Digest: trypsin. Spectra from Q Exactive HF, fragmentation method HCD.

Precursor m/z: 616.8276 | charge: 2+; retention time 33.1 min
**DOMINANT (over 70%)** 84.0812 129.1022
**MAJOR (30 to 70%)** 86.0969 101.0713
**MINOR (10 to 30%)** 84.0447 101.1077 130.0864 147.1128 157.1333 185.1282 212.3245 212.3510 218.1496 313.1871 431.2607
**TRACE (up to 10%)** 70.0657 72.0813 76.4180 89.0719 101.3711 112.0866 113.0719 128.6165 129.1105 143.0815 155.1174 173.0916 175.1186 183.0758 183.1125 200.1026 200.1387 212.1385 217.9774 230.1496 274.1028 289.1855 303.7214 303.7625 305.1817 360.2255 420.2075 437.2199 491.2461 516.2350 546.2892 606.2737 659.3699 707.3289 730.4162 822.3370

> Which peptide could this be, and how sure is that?
  KTASDAIDAAAAK, probability 0.99

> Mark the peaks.
84.0812 is Imm-K-NH3, 86.0969 is Imm-L/I, 101.1077 is a(1), 129.1022 is y(1)-H2O, 130.0864 is y(1)-NH3, 147.1128 is y(1), 200.1387 is y(2)-H2O, 212.1385 is b(2)-H2O, 218.1496 is y(2), 230.1496 is b(2), 274.1028 is int ASD, 289.1855 is y(3), 360.2255 is y(4), 431.2607 is y(5), 437.2199 is b(9)^2+, 546.2892 is y(6), 659.3699 is y(7), 730.4162 is y(8)
Further peaks fit a co-eluting peptide: LAQVDTDADSAK/2 at m/z 617.30, with 185.1282 is b(2), 305.1817 is y(3), 313.1871 is b(3), 420.2075 is y(4), 491.2461 is y(5), 606.2737 is y(6)